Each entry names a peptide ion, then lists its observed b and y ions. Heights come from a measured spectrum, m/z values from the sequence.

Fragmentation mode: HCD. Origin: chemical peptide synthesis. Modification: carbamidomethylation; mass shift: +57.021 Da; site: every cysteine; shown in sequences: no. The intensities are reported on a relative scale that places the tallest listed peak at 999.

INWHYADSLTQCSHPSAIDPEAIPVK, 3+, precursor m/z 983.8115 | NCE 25
147.113	170	y1
228.134	232	b2
343.234	999	y3
414.214	68	b3
456.318	49	y4
527.355	73	y5
551.273	291	b4
618.845	59	y12++
714.336	211	b5
753.451	419	y7
785.373	83	b6
857.376	154	b14++
900.400	89	b7
1025.517	70	y19++
1041.479	71	b18++
1098.992	344	b19++
1100.516	100	b9
1118.549	151	y21++
1200.081	139	y22++
1236.683	230	y12
1247.558	77	b22++
1268.610	61	y23++
1304.100	89	b23++

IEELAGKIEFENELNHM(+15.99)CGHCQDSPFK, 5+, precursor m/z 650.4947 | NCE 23
147.113	64	y1
243.134	999	b2
371.211	12	b7++
372.177	259	b3
441.195	33	y7++
478.266	92	y4
485.261	52	b4
492.274	15	b9++
507.201	20	y12+++
545.215	14	y13+++
556.298	35	b5
582.910	35	y14+++
593.293	30	y5
613.319	22	b6
630.330	38	b11++
663.938	79	y16+++
741.414	40	b7
744.342	40	b19+++
755.975	136	y18+++
798.989	76	y19+++
836.684	49	y20+++
873.861	24	y14++
898.390	35	y22+++
922.069	43	y23+++
995.404	22	y16++

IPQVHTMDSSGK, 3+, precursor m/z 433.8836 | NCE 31
147.113	142	y1
204.134	155	y2
211.144	18	b2
291.166	109	y3
363.160	33	y7++
378.198	340	y4
431.690	147	y8++
481.224	100	y9++
493.225	265	y5
545.253	123	y10++
593.780	999	y11++
624.266	252	y6
725.313	398	y7
862.372	506	y8
961.441	387	y9
1089.499	31	y10